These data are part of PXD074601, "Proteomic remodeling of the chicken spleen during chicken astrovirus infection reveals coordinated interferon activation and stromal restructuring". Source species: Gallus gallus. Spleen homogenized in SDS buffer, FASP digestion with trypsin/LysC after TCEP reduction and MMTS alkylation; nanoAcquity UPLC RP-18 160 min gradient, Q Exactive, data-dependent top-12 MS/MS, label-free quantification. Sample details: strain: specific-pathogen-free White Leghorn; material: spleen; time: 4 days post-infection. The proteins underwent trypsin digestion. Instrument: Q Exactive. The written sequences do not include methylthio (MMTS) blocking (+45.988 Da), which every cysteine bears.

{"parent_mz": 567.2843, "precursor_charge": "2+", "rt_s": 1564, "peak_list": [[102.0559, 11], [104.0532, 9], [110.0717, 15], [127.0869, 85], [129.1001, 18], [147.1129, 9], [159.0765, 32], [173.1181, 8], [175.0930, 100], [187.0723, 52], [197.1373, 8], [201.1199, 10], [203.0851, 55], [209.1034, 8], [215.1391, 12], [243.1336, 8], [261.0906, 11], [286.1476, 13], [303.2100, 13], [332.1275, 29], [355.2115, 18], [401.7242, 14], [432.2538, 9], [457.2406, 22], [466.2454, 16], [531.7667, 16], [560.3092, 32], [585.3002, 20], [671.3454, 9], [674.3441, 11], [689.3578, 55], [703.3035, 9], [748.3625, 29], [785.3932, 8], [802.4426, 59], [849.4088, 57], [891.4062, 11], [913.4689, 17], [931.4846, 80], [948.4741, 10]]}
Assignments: y1+ (147.1129), y3+ (432.2538), y5+ (689.3578), y6+ (802.4426), y6++ (401.7242), y7+ (931.4846), y7++ (466.2454), y8++ (531.7667), b2+ (203.0851), b3+ (332.1275), y5-H2O+ (671.3454), y7-H2O+ (913.4689), y7-H2O++ (457.2406), int(EL-CO) (215.1391), int(EL) (243.1336), int(ME) (261.0906), immonium E (102.0559), immonium M (104.0532)
Hits:
1) AMELEQERK (99%)
PTMs: none
Elemental formula: C46H80N14O17S
Monoisotopic mass: 1132.5547 Da
Mass error: -0.5 ppm
Explained intensity: 44%
Bonds covered: 6 of 8
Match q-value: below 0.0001
Species: Gallus gallus
Measured neutral mass: 1132.554 Da
Stretches of unproven order: E5-Q6, E7-R8
Likely also present: DAVTYTEHAK [z=2] - b2+ (187.0723), y3+ (355.2115), y5+ (585.3002), y6+ (748.3625), y7+ (849.4088), y8+ (948.4741)